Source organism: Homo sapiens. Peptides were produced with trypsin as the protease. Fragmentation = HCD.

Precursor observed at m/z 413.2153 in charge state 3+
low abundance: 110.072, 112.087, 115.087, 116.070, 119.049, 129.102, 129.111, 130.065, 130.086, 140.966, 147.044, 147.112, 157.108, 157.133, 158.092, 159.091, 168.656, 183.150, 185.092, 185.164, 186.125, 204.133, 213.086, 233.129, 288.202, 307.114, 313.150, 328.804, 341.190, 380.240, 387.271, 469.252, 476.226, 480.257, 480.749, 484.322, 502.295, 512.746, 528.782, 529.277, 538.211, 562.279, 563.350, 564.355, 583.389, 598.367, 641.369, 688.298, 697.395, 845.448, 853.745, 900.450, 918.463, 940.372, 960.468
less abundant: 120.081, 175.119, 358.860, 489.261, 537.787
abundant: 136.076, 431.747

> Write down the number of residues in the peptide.
10 residues.

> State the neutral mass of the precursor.
Computed: 1236.624 Da. Method: (m/z − 1.00728) × 3.

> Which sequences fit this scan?
YPN[Deamidated]GFRDVLR
Posterior probability: 99%
Alternatives: none

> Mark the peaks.
imm. R-NH3 112.087; imm. F 120.081; imm. Y 136.076; y1-H2O+ 157.108; y1-NH3+ 158.092; y1+ 175.119; internal PN[Deamidated]-CO 185.092; internal PN[Deamidated] 213.086; a2+ 233.129; y2+ 288.202; y9+++ 358.860; y3+ 387.271; y7++ 431.747; internal N[Deamidated]GFR 476.226; y8-H2O++ 480.257; y8-NH3++ 480.749; y8++ 489.261; y4+ 502.295; y9-H2O++ 528.782; y9-NH3++ 529.277; y9++ 537.787; y5-NH3+ 641.369